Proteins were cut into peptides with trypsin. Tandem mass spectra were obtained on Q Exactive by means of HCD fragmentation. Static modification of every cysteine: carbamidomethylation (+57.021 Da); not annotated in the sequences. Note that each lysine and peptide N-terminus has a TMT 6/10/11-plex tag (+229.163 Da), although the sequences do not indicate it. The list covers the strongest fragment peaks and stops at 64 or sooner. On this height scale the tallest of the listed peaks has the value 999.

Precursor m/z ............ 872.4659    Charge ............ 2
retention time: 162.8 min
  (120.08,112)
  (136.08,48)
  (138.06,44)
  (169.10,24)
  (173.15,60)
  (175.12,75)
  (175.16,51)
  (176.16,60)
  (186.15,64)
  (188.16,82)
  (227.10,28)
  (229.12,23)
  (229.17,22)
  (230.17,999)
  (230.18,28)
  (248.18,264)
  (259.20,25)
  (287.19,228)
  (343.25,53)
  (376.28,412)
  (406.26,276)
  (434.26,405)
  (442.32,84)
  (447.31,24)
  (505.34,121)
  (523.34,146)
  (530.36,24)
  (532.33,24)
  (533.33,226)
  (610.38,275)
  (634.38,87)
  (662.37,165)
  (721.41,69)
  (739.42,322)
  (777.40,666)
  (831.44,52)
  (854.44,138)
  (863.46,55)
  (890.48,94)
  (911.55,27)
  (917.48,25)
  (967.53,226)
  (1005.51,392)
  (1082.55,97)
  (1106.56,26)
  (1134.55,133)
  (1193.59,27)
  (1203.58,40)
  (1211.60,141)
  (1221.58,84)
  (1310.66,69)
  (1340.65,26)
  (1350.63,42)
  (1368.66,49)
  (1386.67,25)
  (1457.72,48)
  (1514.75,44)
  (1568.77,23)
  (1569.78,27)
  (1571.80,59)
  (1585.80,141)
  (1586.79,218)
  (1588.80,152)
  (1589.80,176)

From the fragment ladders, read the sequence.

Neutral mass 1742.917 Da (precursor m/z 872.4659, 2+).

With water plus a proton (19.018) as the starting point, the y ladder from the C-terminus reads:
y1 376.28: +357.26 = K(+229.16)
y2 523.34: +147.06 = F
y3 610.38: +87.04 = S
y4 739.42: +129.04 = E
y5 854.44: +115.02 = D
y6 967.53: +113.09 = L/I
y7 1082.55: +115.02 = D
y8 1211.60: +129.05 = E
y9 1310.66: +99.06 = V
y10 1457.72: +147.06 = F
Mass difference, last y ion to MH+: 286.20 = G with the terminal +229.16

From the N-terminus, the b series, with one proton (1.007) as its origin:
b1 287.19: +286.18 = G with the terminal +229.16
b2 434.26: +147.07 = F
b3 533.33: +99.07 = V
b4 662.37: +129.04 = E
b5 777.40: +115.03 = D
b6 890.48: +113.08 = L/I
b7 1005.51: +115.03 = D
b8 1134.55: +129.04 = E
b9 1221.58: +87.03 = S
b10 1368.66: +147.08 = F
Final b -> MH+ less water: 357.25 = K(+229.16)

The spectrum matches GFVEDLDESFK, whose calculated mass is 1742.913 Da. Caveat: nothing in these steps tells L from I.

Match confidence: high
Explained peaks: 376.28 -> y1, 523.34 -> y2, 610.38 -> y3, 739.42 -> y4, 854.44 -> y5, 967.53 -> y6, 1082.55 -> y7, 1211.60 -> y8, 1310.66 -> y9, 1457.72 -> y10, 287.19 -> b1, 434.26 -> b2, 533.33 -> b3, 662.37 -> b4, 777.40 -> b5, 890.48 -> b6, 1005.51 -> b7, 1134.55 -> b8, 1221.58 -> b9, 1368.66 -> b10, 721.41 -> y4-H2O, 1193.59 -> y8-H2O, 1203.58 -> b9-H2O, 1350.63 -> b10-H2O, 259.20 -> a1, 406.26 -> a2, 505.34 -> a3, 634.38 -> a4, 1106.56 -> a8, 1340.65 -> a10, 863.46 -> p-H2O++, 229.12 -> VE internal, 120.08 -> F immonium, 230.17 -> whole tag